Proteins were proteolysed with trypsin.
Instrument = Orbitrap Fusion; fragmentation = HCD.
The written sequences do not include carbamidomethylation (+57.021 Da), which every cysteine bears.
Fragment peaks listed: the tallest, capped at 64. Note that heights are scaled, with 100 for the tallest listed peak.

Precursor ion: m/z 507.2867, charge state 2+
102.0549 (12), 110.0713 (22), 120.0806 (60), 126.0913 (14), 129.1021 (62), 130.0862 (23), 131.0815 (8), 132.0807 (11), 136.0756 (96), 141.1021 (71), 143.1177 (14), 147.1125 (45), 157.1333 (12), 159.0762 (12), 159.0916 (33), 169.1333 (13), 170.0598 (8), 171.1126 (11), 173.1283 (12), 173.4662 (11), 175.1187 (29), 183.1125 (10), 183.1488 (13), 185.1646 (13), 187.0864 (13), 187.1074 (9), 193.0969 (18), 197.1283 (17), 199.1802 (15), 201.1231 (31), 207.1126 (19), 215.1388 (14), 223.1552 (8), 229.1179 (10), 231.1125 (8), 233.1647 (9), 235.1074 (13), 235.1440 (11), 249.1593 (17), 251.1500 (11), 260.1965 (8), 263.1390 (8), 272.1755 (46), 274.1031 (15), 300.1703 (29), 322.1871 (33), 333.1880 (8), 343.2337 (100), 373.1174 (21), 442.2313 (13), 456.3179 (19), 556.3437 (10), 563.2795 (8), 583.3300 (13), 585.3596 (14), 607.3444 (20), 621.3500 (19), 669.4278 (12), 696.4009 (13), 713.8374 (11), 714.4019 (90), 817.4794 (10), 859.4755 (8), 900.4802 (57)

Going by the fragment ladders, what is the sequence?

The precursor is at m/z 507.2867, its charge is 2+, and its neutral mass is 1012.559 Da.

y ladder as read from the C-terminus, with water plus a proton (19.018) as the base:
y1 147.1125: +128.0947 = K
y3 343.2337: +196.1212 = maybe P + V; order not shown
y4 456.3179: +113.0842 = L/I
y5 585.3596: +129.0417 = E
y6 714.4019: +129.0423 = E
y7 900.4802: +186.0783 = W
Step from the last y ion to MH+: 113.09 = L/I

What the steps support is LWEEL(196.1212 Da)K; they leave the rest open. Each L may be isoleucine.

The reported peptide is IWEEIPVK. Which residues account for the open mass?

196.1212 = PV (calculated 196.121)
Its calculated mass is 1012.559 Da, and the precursor gives 1012.559.

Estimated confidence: 0.99
Ions assigned: {"343.2337": "y3", "714.4019": "y6", "129.1021": "y1-H2O", "900.4802": "y7", "272.1755": "a2", "147.1125": "y1", "159.0916": "imm W", "300.1703": "b2", "130.0862": "y1-NH3", "456.3179": "y4", "585.3596": "y5", "442.2313": "y7-NH3++", "102.0549": "imm E"}